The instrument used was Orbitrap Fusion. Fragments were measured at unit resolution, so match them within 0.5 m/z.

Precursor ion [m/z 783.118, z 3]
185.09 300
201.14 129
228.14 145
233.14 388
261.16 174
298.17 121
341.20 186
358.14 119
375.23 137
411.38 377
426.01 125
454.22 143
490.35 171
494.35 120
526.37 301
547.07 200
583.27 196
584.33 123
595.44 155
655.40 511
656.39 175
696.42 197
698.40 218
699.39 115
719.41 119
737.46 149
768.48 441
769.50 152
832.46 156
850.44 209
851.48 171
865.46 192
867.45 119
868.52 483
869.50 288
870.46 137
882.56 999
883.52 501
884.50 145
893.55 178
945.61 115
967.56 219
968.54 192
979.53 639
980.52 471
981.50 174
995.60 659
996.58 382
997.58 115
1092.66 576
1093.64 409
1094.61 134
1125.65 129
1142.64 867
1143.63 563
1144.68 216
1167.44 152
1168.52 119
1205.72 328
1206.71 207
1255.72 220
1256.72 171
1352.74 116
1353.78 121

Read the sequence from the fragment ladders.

Charge 3+ and m/z 783.118 put the neutral mass of the precursor at 2346.332 Da.

For the y series, read from the C-terminus and start from water plus a proton (19.018):
y ion 185.09: +166.07 = a gap of unknown composition
y ion 298.17: +113.08 = L/I
y ion 411.38: +113.21 = L/I
y ion 526.37: +114.99 = D
y ion 655.40: +129.03 = E
y ion 768.48: +113.08 = L/I
y ion 882.56: +114.08 = N
y ion 995.60: +113.04 = L/I
y ion 1142.64: +147.04 = F
y ion 1255.72: +113.08 = L/I
End of the y ladder to MH+: 1091.62 = a gap of unknown composition

b series, reading in from the N-terminus, initial value a proton (1.007):
b2 261.16: +260.15 = a gap (could be E + M, or F + L/I, or L/I + M(+15.99), or P + Y, in either order)
b ion 494.35: +233.19 = a gap of unknown composition
b ion 737.46: +243.11 = a gap (could be D + K/Q, or E + N, or G + W, or R + S, in either order)
b ion 850.44: +112.98 = L/I
b ion 979.53: +129.09 = E
b ion 1092.66: +113.13 = L/I
b ion 1205.72: +113.06 = L/I
b ion 1352.74: +147.02 = F

Together the steps give [gap 260.15][gap 233.19][gap 243.11]LELLFLNLEDLL[gap 166.07], with each open stretch written as its mass. Leu and Ile weigh the same, so both are written L.

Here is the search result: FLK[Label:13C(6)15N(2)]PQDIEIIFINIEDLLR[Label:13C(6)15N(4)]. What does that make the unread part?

Gap 260.15 -> FL (260.152)
Gap 233.19 -> K[Label:13C(6)15N(2)]P (233.162)
Gap 243.11 -> QD (243.086)
Gap 166.07 -> R[Label:13C(6)15N(4)] (166.109)
Peptide mass: 2346.332 Da (calculated).

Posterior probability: 99%
Identified fragments: y7 at 882.56; y9 at 1142.64; y8 at 995.60; b8 at 979.53; b9 at 1092.66; y9 isotope at 1143.63; y5 at 655.40; y7 isotope at 883.52; b8 isotope at 980.52; y6 at 768.48; b9 isotope at 1093.64; a2 at 233.14; y8 isotope at 996.58; y3 at 411.38; b10 at 1205.72; y4 at 526.37; y1 at 185.09; y10 at 1255.72; b7 at 850.44; b10 isotope at 1206.71; b9^2+ at 547.07; y7-NH3 at 865.46; y5 isotope at 656.39; b2 at 261.16; b8^2+ at 490.35; y10 isotope at 1256.72; b7-H2O at 832.46; y6 isotope at 769.50; b6 at 737.46; y9-NH3 at 1125.65; b7^2+ at 426.01; b11 isotope at 1353.78; y2 at 298.17; b4 at 494.35; b6-H2O at 719.41; b11 at 1352.74